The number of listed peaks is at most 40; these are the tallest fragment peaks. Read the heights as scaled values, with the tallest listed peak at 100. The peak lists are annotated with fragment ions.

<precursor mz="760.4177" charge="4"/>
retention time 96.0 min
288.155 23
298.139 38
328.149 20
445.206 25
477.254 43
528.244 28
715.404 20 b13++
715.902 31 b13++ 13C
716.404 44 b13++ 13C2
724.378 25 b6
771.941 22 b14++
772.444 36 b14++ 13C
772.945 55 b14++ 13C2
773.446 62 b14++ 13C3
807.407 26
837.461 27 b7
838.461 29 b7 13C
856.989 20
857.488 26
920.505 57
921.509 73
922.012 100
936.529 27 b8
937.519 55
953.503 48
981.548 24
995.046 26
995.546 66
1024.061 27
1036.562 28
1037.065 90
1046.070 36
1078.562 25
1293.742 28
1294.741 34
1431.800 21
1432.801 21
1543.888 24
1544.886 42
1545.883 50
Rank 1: LLSHC[+57.0215]LLVTLAAHLPAE[+14.0157]FTPAVHASLDK
Posterior probability: 0.20
Other candidates: LLSHC[+57.0215]LLVTLAAHLPAEFTPAVHASLD[+14.0157]K 0.10

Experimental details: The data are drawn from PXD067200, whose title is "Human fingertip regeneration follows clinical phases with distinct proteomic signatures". Source species: Homo sapiens. Recorded for this sample: material: wound fluid; clinical group: fingertip amputation wound; treatment: silicone finger cap. The digesting enzyme was trypsin. Instrument used: Q Exactive HF.